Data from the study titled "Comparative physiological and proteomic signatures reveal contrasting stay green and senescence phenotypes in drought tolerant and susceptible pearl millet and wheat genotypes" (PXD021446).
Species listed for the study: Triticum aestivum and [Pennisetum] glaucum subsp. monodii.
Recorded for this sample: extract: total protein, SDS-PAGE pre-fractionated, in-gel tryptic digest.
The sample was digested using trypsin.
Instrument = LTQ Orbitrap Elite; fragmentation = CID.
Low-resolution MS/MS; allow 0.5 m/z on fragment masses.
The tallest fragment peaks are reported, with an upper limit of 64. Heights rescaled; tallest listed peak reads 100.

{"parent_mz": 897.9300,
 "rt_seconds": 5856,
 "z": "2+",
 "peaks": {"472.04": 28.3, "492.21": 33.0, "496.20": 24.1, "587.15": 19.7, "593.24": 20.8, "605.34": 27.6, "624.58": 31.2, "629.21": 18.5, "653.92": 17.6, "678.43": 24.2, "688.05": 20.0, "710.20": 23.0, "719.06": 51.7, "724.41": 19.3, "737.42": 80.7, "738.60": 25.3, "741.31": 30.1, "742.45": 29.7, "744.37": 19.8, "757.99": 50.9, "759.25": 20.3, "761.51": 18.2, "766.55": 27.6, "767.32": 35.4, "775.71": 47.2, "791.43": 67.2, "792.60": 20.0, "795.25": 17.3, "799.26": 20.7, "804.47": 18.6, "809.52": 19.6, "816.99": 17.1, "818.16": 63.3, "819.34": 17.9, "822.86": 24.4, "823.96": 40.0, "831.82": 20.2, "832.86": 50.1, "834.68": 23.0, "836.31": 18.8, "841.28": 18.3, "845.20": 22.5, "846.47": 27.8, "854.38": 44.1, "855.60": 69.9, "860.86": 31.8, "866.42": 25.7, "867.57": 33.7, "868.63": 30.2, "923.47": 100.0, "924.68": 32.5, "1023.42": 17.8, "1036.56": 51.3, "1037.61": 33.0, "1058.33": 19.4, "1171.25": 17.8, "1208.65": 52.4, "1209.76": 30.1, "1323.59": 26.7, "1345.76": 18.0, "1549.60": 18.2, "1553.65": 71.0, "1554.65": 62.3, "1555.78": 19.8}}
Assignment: LQDDDGDLGELGAHLIGG
Confidence in the match: 99%
Alternatives: n/a
Mods: none
Molecular formula: C75H119N21O30
Matched intensity: 38%
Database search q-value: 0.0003
Order not fixed by the main ion series: G6-D7, L11-A13, H14-L15, I16-G18
Fragment matches:
- b4, 472.04
- y5, 496.20
- b5, 587.15
- y8, 737.42
- y8 13C, 738.60
- b7-H2O, 741.31
- b7, 759.25
- y17^2, 841.28
- b8-H2O, 854.38
- y9, 866.42
- y10, 923.47
- y11, 1036.56
- y11 13C, 1037.61
- b10, 1058.33
- y13, 1208.65
- y13 13C, 1209.76
- y14, 1323.59
- b15, 1549.60
- y16, 1553.65
- y16 13C, 1554.65